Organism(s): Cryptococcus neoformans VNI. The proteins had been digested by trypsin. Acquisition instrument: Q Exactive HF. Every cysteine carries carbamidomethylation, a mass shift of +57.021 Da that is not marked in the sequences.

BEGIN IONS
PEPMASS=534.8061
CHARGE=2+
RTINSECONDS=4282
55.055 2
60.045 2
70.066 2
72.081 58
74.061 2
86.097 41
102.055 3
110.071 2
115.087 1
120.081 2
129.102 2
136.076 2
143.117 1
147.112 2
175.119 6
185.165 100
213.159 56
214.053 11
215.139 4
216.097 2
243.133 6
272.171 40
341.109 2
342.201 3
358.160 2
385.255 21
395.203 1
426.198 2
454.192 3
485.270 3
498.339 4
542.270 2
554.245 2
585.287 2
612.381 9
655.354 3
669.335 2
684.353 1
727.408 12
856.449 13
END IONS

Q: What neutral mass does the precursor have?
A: Using (m/z − 1.00728) × 2, the mass is 1067.598 Da.

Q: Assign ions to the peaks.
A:
* 175.12 = y1 +R
* 272.17 = y2 +P
* 385.26 = y3 +L
* 498.34 = y4 +L
* 612.38 = y5 +N
* 727.41 = y6 +D
* 856.45 = y7 +E
* 485.27 = y8 2+ +L
* 213.16 = b2 +VL
* 342.20 = b3 +E
* 684.35 = b6 +DNL
* 554.25 = b5-NH3
* 185.17 = a2
* 215.14 = int. LE-CO
* 243.13 = int. LE
* 358.16 = int. LED
* 70.07 = immonium P
* 72.08 = immonium V
* 86.10 = immonium L/I
* 102.06 = immonium E

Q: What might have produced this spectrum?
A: VLEDNLLPR [0.99]